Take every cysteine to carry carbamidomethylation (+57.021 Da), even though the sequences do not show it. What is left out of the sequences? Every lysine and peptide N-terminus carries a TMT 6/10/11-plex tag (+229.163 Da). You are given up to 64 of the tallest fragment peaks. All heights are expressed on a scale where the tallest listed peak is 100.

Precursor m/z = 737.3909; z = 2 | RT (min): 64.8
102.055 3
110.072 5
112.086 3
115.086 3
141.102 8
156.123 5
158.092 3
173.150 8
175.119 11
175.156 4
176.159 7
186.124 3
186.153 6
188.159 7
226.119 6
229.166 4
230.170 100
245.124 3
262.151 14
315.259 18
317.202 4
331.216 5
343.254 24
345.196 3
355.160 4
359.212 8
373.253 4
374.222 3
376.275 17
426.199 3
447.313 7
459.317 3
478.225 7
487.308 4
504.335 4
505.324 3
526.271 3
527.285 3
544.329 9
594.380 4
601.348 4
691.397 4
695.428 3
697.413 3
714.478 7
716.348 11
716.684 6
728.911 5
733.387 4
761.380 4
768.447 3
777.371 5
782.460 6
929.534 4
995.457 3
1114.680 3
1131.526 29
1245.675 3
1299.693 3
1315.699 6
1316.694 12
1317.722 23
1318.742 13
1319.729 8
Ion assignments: 102.055 = imm. E; 112.086 = imm. R-NH3; 158.092 = y1-NH3; 175.119 = y1; 230.170 = intact tag; 245.124 = y2-NH3; 262.151 = y2; 315.259 = a1; 343.254 = b1; 355.160 = internal PQE; 426.199 = internal PQEA; 478.225 = y4; 697.413 = b4; 768.447 = b5; 777.371 = y7; 1131.526 = y10
Possible peptides:
#1 LPQEAVESESR, probability 99%
PTMs: only the fixed ones | Theoretical neutral mass: 1472.7674 Da | Precursor error: -0.1 ppm | Matched intensity: 45% | Backbone bonds with an ion: 6 of 10 | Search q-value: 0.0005 | Protein match: Brevican core protein (BCAN, A0A8C0T5U2) | Protein's organism: Canis lupus

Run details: Species sampled: Canis lupus familiaris. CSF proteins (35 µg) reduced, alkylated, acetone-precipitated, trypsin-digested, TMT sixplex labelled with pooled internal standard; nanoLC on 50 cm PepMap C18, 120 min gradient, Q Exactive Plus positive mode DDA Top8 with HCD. Recorded for this sample: material: cerebrospinal fluid. The protease used was trypsin. The instrument in this experiment was Q Exactive Plus.